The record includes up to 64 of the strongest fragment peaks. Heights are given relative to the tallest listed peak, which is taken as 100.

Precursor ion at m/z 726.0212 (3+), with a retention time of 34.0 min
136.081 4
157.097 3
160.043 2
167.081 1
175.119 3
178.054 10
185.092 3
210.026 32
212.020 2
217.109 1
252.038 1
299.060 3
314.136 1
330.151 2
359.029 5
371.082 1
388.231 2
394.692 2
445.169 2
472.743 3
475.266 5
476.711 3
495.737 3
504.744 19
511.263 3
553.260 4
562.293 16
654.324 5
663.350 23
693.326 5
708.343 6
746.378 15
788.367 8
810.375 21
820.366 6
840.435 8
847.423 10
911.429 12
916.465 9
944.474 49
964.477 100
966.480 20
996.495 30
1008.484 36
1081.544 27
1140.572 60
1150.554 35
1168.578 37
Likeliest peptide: PSPPRPAYSAGSPTM[Oxidation]TSSAAAR (0.90)
Mods: oxidation on M15; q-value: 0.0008; Precursor neutral mass: 2175.042 Da
Peak labels: 157.10 a2 | 167.08 b2-H2O | 175.12 y1 | 185.09 b2 | 388.23 y4 | 472.74 y10-CH4SO(2+) | 475.27 y5 | 495.74 y10-H2O(2+) | 504.74 y10(2+) | 562.29 y6 | 663.35 y7 | 746.38 y8-CH4SO | 810.38 y8 | 847.42 y9-CH4SO | 911.43 y9 | 996.50 y20(2+) | 1008.48 y10 | 1081.54 b11 | 1150.55 b12-H2O | 1168.58 b12

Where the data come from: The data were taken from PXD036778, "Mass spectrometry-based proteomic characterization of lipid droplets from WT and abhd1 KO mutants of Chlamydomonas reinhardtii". Organism of origin: Chlamydomonas reinhardtii. The protein sample was treated with trypsin for digestion. Instrument for these spectra: Q Exactive HF.